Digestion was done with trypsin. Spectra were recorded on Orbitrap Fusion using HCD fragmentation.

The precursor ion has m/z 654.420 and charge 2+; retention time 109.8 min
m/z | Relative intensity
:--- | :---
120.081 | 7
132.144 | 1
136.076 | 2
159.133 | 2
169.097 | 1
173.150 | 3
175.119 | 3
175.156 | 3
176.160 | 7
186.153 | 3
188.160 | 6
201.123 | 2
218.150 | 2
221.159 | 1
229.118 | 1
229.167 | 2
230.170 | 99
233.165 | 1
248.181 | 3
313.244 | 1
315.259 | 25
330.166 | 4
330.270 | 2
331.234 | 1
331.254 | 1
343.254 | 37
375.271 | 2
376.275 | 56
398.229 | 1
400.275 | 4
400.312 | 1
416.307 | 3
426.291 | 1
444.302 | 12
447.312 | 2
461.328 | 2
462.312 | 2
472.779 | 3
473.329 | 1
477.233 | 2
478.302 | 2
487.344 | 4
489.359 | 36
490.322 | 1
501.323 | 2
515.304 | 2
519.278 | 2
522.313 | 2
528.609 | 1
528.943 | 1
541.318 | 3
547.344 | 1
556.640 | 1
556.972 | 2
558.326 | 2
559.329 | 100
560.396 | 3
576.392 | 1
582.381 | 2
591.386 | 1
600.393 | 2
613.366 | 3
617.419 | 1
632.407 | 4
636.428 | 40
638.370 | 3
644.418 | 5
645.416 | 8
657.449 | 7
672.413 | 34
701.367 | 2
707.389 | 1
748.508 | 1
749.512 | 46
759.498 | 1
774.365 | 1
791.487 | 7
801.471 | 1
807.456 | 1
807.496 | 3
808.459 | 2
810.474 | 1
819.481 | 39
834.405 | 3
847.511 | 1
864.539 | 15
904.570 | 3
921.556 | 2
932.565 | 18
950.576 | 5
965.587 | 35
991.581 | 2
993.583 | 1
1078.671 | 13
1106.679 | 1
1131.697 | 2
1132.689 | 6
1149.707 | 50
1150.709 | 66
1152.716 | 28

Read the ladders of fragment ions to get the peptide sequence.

A neutral mass of 1306.825 Da follows from the precursor at m/z 654.420 with charge 2+.

y ions read from the C-terminal end; the starting point is water plus a proton (19.018):
y1 376.275: +357.257 = K(+229.16)
y2 489.359: +113.084 = L/I
y3 636.428: +147.069 = F
y4 749.512: +113.084 = L/I
y5 864.539: +115.027 = D
y6 965.587: +101.048 = T
Subtract the last y ion from the whole peptide (MH+): 342.25 = L/I with the terminal +229.16

We read the b series from the N-terminus, starting from a proton (1.007):
b1 343.254: +342.247 = L/I with the terminal +229.16
b2 444.302: +101.048 = T
b3 559.329: +115.027 = D
b4 672.413: +113.084 = L/I
b5 819.481: +147.068 = F
b6 932.565: +113.084 = L/I
From the final b ion to the whole peptide (MH+ minus water): 357.26 = K(+229.16)

The peptide [+229.1629]-LTDIFLK[+229.1629] is the match, with a theoretical mass of 1306.827 Da. The masses do not tell L from I, so that choice is not read from the ladders.

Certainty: 99%
Fragment annotation: 120.081 -> Imm-F, 201.123 -> internal-DI-CO, 229.118 -> internal-DI, 230.170 -> cleaved tag, 315.259 -> a1, 330.166 -> internal-TDI, 343.254 -> b1, 376.275 -> y1, 416.307 -> a2, 426.291 -> b2-H2O, 444.302 -> b2, 477.233 -> internal-TDIF, 489.359 -> y2, 541.318 -> b3-H2O, 559.329 -> b3, 636.428 -> y3, 644.418 -> a4, 645.416 -> precursor-H2O^2, 672.413 -> b4, 749.512 -> y4, 791.487 -> a5, 801.471 -> b5-H2O, 819.481 -> b5, 847.511 -> y5-NH3, 864.539 -> y5, 904.570 -> a6, 932.565 -> b6, 965.587 -> y6